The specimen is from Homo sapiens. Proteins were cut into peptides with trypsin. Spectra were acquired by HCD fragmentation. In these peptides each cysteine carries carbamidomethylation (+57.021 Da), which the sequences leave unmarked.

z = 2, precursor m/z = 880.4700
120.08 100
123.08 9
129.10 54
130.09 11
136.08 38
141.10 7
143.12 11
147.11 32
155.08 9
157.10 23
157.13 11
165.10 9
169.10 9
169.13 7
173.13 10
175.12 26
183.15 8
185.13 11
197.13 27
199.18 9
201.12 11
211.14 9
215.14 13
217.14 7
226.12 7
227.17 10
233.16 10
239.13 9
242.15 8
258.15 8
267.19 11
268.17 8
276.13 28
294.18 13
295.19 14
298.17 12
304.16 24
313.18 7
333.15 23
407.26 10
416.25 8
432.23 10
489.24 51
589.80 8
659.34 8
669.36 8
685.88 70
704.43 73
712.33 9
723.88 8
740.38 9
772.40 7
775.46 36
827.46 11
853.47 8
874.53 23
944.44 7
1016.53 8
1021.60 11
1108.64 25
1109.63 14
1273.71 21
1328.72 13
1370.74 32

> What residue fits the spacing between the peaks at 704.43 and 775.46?
Here the gap is 71.03, a match for alanine (A) with its residue mass of 71.04.

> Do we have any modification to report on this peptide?
Yes. What should be reported: carbamylation on the N-terminus.

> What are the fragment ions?
m/z 147.11: y1
m/z 294.18: y2
m/z 407.26: y3
m/z 704.43: y6
m/z 775.46: y7
m/z 874.53: y8
m/z 1021.60: y9
m/z 1108.64: y10
m/z 1328.72: y12
m/z 157.10: b1
m/z 304.16: b2
m/z 432.23: b3
m/z 489.24: b4
m/z 130.09: y1-NH3
m/z 129.10: a1
m/z 141.10: internal-AP-CO
m/z 169.10: internal-AP
m/z 173.13: internal-SI-CO
m/z 199.18: internal-IL-CO
m/z 201.12: internal-SI
m/z 227.17: internal-IL
m/z 268.17: internal-VAP
m/z 276.13: internal-FQ
m/z 298.17: internal-PSI
m/z 333.15: internal-FQG
m/z 120.08: imm. F
m/z 136.08: imm. Y

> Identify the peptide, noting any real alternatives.
1. (+43.01)-LFQGYSFVAPSILFK	high

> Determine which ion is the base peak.
It is imm. F at m/z 120.08: the immonium ion of phenylalanine.